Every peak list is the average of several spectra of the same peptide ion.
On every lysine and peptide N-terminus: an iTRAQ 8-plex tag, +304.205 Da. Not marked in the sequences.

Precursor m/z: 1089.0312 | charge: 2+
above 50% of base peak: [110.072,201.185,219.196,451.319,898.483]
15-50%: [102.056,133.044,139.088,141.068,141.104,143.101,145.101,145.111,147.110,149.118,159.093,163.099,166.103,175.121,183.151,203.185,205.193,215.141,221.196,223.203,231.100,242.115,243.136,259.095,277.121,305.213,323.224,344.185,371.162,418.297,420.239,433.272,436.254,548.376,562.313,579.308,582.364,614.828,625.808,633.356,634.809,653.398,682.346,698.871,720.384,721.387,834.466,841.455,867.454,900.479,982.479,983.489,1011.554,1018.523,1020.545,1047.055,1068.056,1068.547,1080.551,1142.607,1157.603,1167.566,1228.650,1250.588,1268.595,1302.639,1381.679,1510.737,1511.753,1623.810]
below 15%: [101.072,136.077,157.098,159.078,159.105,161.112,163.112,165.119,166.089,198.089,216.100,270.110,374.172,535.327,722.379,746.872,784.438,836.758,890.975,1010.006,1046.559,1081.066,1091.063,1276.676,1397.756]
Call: QEASFDGQTLELTGTEF
Confidence in the match: 90%
Modifications: only the fixed ones
Intensity explained: 20%
Cleavages seen: 12 of 16
Protein: Transcriptional regulatory protein CpxR (cpxR, P0AE88)
Organism: Escherichia coli
Order not fixed by the main ion series: G7-Q8, T13-E16
Annotated peaks: 166.089: y1, 433.272: b1, 562.313: b2, 633.356: b3, 720.384: b4, 867.454: b5, 982.479: b6, 1167.566: b8, 1268.595: b9, 1381.679: b10, 1510.737: b11, 1623.810: b12, 277.121: y2-H2O, 1250.588: b9-H2O, 101.072: Imm-Q, 102.056: Imm-E, 305.213: intact tag, 983.489: b6 isotope, 1511.753: b11 isotope

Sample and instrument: The specimen is from Escherichia coli. Note that fragmentation was by HCD.